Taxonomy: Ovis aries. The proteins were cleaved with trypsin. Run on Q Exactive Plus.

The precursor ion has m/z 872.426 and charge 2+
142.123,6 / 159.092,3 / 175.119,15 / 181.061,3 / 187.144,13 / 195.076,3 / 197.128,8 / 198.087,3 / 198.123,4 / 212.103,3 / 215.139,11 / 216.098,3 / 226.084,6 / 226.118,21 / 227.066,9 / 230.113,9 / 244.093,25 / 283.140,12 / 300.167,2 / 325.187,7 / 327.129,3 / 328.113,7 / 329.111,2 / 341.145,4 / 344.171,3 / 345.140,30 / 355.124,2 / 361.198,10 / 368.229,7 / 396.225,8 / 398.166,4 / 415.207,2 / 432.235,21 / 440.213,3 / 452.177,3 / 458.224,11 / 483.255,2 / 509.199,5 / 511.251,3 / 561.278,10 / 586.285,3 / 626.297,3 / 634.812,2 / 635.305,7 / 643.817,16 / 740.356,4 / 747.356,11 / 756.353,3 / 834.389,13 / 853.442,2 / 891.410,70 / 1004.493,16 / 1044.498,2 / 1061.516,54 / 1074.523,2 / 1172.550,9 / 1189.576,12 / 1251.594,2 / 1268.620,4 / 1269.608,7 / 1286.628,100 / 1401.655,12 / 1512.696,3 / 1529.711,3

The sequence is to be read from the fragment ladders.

Precursor m/z = 872.426, charge = 2+, neutral mass = 1742.837 Da.

In the y series, reading runs from the C-terminus and begins at water plus a proton (19.018):
y1 175.119: +156.101 = R
y2 361.198: +186.079 = W
y3 432.235: +71.037 = A
y4 561.278: +129.043 = E
y5 747.356: +186.078 = W
y6 834.389: +87.033 = S
y7 891.410: +57.021 = G
y8 1004.493: +113.083 = L/I
y9 1061.516: +57.023 = G
y10 1189.576: +128.060 = Q
y11 1286.628: +97.052 = P
y12 1401.655: +115.027 = D
y13 1529.711: +128.056 = Q
What remains between the final y ion and the whole peptide (MH+)? 214.13 = a gap (could be L/I + T, in either order)

For the b series, read from the N-terminus and start from a proton (1.007):
b2 215.139: +214.132 = a gap (could be L/I + T, in either order)
b4 458.224: +243.085 = a gap (could be D + Q, or E + N, or G + W, in either order)
b ion 740.356: +282.132 = a gap that this step does not resolve
b ion 853.442: +113.086 = L/I

The steps fix [214.132 Da]QDPQGLGSWEAWR, where a mass stands for residues that they leave open. Leu and Ile weigh the same, so both are written L.

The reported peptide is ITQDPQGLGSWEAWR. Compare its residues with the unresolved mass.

IT accounts for the 214.132 gap (calc. 214.132).
Calculated mass 1742.838 Da; observed 1742.837 Da.

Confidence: confident, 99%
Peak identities: 1286.628 y11; 891.410 y7; 1061.516 y9; 345.140 internal-TQD; 244.093 internal-QD; 226.118 internal-PQ; 432.235 y3; 643.817 y11²⁺; 1004.493 y8; 175.119 y1; 187.144 a2; 834.389 y6; 1189.576 y10; 283.140 internal-PQG; 1401.655 y12; 747.356 y5; 458.224 b4; 215.139 b2; 561.278 y4; 361.198 y2; 230.113 internal-TQ; 1172.550 y10-NH3; 396.225 internal-PQGL; 197.128 b2-H2O; 325.187 b3-H2O; 635.305 y11-NH3²⁺; 1269.608 y11-NH3; 198.123 internal-PQ-CO; 341.145 internal-QDP; 1268.620 y11-H2O; 398.166 internal-DPQG; 740.356 b7; 756.353 y13-H2O²⁺; 344.171 y2-NH3; 440.213 b4-H2O; 1529.711 y13; 586.285 y10-H2O²⁺; 159.092 W immonium; 327.129 internal-TQD-H2O; 1512.696 y13-NH3; 216.098 internal-QD-CO; 212.103 internal-TQ-H2O; 1044.498 y9-NH3; 415.207 y3-NH3; 853.442 b8; 634.812 y11-H2O²⁺